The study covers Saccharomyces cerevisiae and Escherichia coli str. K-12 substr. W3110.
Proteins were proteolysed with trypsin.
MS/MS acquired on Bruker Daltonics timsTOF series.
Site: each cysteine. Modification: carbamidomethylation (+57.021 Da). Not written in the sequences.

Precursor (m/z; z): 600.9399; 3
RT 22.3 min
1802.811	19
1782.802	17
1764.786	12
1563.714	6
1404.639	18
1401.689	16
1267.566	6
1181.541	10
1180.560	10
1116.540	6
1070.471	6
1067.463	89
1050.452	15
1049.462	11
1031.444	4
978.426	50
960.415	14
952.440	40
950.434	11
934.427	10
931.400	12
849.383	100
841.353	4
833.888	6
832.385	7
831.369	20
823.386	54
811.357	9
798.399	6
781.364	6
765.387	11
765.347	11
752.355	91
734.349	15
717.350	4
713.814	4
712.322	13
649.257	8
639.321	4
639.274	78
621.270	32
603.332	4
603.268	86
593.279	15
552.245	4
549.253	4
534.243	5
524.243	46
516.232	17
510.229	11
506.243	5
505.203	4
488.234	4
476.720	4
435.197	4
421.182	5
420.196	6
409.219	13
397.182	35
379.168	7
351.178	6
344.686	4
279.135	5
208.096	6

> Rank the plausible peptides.
HTTGHSIDEALDDYAR [confident, 99%]

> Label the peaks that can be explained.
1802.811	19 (unassigned)
1782.802	17 (unassigned)
1764.786	12 (unassigned)
1563.714	6 (unassigned)
1404.639	18 (y12)
1401.689	16 (unassigned)
1267.566	6 (y11)
1181.541	10 (unassigned)
1180.560	10 (y10)
1116.540	6 (unassigned)
1070.471	6 (unassigned)
1067.463	89 (y9)
1050.452	15 (y9-NH3)
1049.462	11 (b10)
1031.444	4 (b10-H2O)
978.426	50 (b9)
960.415	14 (b9-H2O)
952.440	40 (y8)
950.434	11 (a9)
934.427	10 (y8-H2O)
931.400	12 (unassigned)
849.383	100 (b8)
841.353	4 (unassigned)
833.888	6 (unassigned)
832.385	7 (y15++)
831.369	20 (b8-H2O)
823.386	54 (y7)
811.357	9 (unassigned)
798.399	6 (unassigned)
781.364	6 (unassigned)
765.387	11 (unassigned)
765.347	11 (unassigned)
752.355	91 (y6)
734.349	15 (b7)
717.350	4 (unassigned)
713.814	4 (unassigned)
712.322	13 (unassigned)
649.257	8 (unassigned)
639.321	4 (unassigned)
639.274	78 (y5)
621.270	32 (b6)
603.332	4 (unassigned)
603.268	86 (b6-H2O)
593.279	15 (a6)
552.245	4 (unassigned)
549.253	4 (unassigned)
534.243	5 (b5)
524.243	46 (y4)
516.232	17 (b5-H2O)
510.229	11 (unassigned)
506.243	5 (y4-H2O)
505.203	4 (unassigned)
488.234	4 (unassigned)
476.720	4 (y8++)
435.197	4 (unassigned)
421.182	5 (unassigned)
420.196	6 (unassigned)
409.219	13 (y3)
397.182	35 (b4)
379.168	7 (b4-H2O)
351.178	6 (unassigned)
344.686	4 (unassigned)
279.135	5 (unassigned)
208.096	6 (unassigned)